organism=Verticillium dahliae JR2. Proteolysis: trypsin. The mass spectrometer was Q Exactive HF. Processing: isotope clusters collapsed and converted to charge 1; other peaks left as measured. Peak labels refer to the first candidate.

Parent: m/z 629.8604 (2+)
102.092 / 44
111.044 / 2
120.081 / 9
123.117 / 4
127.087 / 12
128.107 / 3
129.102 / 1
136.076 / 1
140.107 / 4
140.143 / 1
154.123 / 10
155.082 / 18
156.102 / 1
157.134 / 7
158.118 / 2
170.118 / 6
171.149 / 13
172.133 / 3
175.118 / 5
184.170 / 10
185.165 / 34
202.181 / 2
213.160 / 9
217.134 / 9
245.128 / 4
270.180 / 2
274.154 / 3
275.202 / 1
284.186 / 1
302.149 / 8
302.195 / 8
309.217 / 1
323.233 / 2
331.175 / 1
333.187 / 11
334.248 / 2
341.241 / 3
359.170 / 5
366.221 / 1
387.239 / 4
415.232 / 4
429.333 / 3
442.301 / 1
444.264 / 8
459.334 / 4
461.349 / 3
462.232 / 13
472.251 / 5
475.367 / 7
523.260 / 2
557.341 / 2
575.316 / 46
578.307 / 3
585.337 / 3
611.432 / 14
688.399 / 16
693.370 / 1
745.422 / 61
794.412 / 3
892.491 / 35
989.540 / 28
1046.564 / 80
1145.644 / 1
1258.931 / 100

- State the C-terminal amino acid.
  R, that is, arginine.

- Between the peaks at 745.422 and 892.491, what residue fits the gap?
  The residue mass of phenylalanine (F) is 147.068, which matches the gap of 147.069.

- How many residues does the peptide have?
  12 residues long.

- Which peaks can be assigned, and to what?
  - y1, 175.118
- y3, 333.187
- y4, 462.232
- y5, 575.316
- y6, 688.399
- y7, 745.422
- y8, 892.491
- y9, 989.540
- y10, 1046.564
- y11, 1145.644
- b2, 213.160
- b3, 270.180
- a2, 185.165
- GP-CO internal, 127.087
- GP internal, 155.082
- PF-CO internal, 217.134
- PF internal, 245.128
- GPF internal, 302.149
- GPFG internal, 359.170
- PFGI internal, 415.232
- imm(F), 120.081

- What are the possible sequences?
  LVGPFGILESAR [firm, 99%]

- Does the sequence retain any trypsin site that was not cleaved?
  None.